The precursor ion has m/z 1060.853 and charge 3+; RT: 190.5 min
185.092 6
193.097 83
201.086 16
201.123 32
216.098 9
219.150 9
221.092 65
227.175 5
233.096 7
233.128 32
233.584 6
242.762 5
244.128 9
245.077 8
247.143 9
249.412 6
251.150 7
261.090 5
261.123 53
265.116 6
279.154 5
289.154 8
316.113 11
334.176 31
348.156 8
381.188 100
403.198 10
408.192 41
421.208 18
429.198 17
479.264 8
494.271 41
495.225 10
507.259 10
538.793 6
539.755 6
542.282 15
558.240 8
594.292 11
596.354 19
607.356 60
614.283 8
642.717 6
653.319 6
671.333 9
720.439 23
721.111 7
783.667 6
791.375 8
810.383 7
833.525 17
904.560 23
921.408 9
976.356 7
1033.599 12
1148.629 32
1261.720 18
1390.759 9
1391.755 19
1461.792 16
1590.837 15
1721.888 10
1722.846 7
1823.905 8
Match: GYLSPYFVTNSETMEAELDEALILIHD(-h2o)K
Estimated probability: 90%
Other possibilities: none close
Molecular formula: C144H218N32O47S | Calculated monoisotopic mass: 3179.5373 Da | Cleavages seen: 17 of 27 | Source protein: Chaperonin GroEL (groEL, Q8KF02) | Neutral mass: 3179.537 Da | Order not fixed by the main ion series: G1-Y2, P5-T13, D27-K28
Ions assigned: 185.092: SP internal, 193.097: a2, 201.086: EA internal, 201.123: LS internal, 216.098: TN internal, 219.150: FV-CO internal, 221.092: b2, 227.175: LI internal, 233.096: TM internal, 233.128: PY-CO internal, 244.128: y2, 245.077: DE internal, 247.143: FV internal, 251.150: IH internal, 261.090: ME internal, 261.123: PY internal, 316.113: DEA internal, 334.176: b3, 348.156: SPY internal, 381.188: y3, 403.198: b4-H2O, 408.192: PYF internal, 421.208: b4, 429.198: AELD internal, 494.271: y4, 495.225: SPYF internal, 507.259: PYFV internal, 607.356: y5, 720.439: y6, 810.383: b7-H2O, 833.525: y7, 904.560: y8, 1033.599: y9, 1148.629: y10, 1261.720: y11, 1390.759: y12, 1461.792: y13, 1590.837: y14, 1721.888: y15

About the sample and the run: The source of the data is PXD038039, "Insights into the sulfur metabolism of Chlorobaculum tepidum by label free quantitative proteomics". The sample originates from Chlorobaculum tepidum TLS. Label-free proteomics of the green sulfur bacterium Chlorobaculum tepidum at different metabolic states: sulfur production (10 h), start (20 h) and end (40 h) of sulfur consumption after incubation. Whole cell lysates and purified extracellular sulfur globules were analysed. Experimental condition: material: whole cell lysate; time: 20 hours post incubation. Digestion protease: trypsin. Precursor fragmentation: HCD.